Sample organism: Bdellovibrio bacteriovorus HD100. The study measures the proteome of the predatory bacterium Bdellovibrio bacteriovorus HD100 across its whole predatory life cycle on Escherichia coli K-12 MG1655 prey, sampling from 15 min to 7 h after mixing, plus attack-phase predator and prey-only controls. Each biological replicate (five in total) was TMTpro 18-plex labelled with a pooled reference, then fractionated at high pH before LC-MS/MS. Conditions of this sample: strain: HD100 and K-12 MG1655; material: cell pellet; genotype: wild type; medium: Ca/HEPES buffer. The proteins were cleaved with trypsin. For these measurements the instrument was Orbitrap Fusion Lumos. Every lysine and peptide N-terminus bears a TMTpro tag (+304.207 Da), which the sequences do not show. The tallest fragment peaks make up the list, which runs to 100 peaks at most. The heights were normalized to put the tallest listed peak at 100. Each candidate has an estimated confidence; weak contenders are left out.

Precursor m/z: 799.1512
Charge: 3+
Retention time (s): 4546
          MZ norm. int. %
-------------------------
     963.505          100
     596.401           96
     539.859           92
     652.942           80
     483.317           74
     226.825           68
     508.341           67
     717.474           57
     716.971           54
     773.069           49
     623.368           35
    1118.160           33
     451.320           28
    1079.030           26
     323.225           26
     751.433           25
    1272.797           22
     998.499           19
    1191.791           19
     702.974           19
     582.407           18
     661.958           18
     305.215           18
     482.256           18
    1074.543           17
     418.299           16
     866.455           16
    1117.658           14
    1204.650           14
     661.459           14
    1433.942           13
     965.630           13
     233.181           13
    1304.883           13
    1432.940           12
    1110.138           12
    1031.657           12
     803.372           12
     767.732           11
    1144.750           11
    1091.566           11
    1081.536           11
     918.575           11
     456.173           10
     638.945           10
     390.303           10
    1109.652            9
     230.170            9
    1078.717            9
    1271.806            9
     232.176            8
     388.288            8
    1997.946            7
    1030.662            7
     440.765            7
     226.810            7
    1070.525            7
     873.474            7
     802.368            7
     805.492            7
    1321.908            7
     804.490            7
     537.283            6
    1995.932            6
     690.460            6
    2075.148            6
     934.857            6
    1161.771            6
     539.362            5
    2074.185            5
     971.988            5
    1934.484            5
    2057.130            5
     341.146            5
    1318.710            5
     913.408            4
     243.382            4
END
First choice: IKDLILQPDQDGK 99%
Modified residues: only the fixed ones | Molecular formula: C89[13C]21H186N20[15N]6O31 | Monoisotopic mass: 2394.4304 Da | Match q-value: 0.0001 | Source protein: Uncharacterized protein (Bd2429, Q6MKG4) | Species: Bdellovibrio bacteriovorus
Peak annotations: 305.215 -> whole tag, 341.146 -> int. QPD, 390.303 -> a1, 418.299 -> b1, 451.320 -> y1, 456.173 -> int. PDQD, 482.256 -> y6++, 483.317 -> b3++, 508.341 -> y2, 537.283 -> y7-H2O++, 539.859 -> b4++, 596.401 -> b5++, 623.368 -> y3, 652.942 -> b6++, 716.971 -> b7++, 717.474 -> b7++ isotope, 751.433 -> y4, 866.455 -> y5, 963.505 -> y6, 965.630 -> b3, 1074.543 -> y7-NH3, 1078.717 -> b4, 1091.566 -> y7, 1191.791 -> b5, 1204.650 -> y8, 1304.883 -> b6, 1432.940 -> b7, 1433.942 -> b7 isotope